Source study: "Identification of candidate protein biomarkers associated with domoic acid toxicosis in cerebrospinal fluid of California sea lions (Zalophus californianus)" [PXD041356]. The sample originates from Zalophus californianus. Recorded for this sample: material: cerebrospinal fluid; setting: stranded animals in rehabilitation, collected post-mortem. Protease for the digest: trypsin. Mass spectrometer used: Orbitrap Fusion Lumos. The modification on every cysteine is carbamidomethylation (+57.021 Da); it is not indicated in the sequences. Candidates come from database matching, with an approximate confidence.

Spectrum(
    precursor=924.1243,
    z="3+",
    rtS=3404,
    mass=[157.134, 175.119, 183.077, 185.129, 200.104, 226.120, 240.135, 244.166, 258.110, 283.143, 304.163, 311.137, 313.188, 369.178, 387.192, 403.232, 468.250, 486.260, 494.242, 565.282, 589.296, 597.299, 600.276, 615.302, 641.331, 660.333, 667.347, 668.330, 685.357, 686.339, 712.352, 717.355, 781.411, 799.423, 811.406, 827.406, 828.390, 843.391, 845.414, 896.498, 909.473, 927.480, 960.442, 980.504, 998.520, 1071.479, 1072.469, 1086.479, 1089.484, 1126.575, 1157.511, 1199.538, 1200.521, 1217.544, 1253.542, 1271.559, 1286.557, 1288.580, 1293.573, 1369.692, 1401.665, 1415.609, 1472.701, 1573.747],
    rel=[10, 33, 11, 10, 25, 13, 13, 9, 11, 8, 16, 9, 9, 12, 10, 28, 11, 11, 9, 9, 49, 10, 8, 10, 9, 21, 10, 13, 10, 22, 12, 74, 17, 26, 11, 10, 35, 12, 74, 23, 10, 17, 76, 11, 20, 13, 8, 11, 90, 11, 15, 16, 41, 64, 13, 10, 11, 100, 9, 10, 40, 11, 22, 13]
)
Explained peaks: 175.119 -> y1 +R | 304.163 -> y2 +E | 403.232 -> y3 +V | 589.296 -> y5 +GE | 660.333 -> y6 +A | 717.355 -> y7 +G | 845.414 -> y8 +Q | 960.442 -> y9 +D | 1089.484 -> y10 +E | 1217.544 -> y11 +Q | 1288.580 -> y12 +A | 1401.665 -> y13 +L | 1472.701 -> y14 +A | 1573.747 -> y15 +T | 387.192 -> b3 +EKE | 486.260 -> b4 +V | 615.302 -> b5 +E | 686.339 -> b6 +A | 799.423 -> b7 +I | 927.480 -> b8 +Q | 998.520 -> b9 +A | 1126.575 -> b10 +Q | 1369.692 -> b13 +ATA | 685.357 -> b13²⁺ | 827.406 -> y8-H2O | 828.390 -> y8-NH3 | 1071.479 -> y10-H2O | 1199.538 -> y11-H2O | 1200.521 -> y11-NH3 | 600.276 -> y11-H2O²⁺ | 1271.559 -> y12-NH3 | 240.135 -> b2-H2O | 369.178 -> b3-H2O | 468.250 -> b4-H2O | 668.330 -> b6-H2O | 781.411 -> b7-H2O | 909.473 -> b8-H2O | 980.504 -> b9-H2O | 157.134 -> internal-AI-CO | 185.129 -> internal-AI | 200.104 -> internal-QA | 258.110 -> internal-QE | 313.188 -> internal-AIQ
Plausible peptides:
  EKEVEAIQAQATALAQEDQGAGEVER [99%]
Formula: C114H188N34O46; Calculated monoisotopic mass: 2769.3417 Da; Error: +3.4 ppm; Matched intensity: 83%; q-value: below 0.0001; Source protein: Spectrin beta chain (SPTBN2, A0A6P9EVW2); Species: Zalophus californianus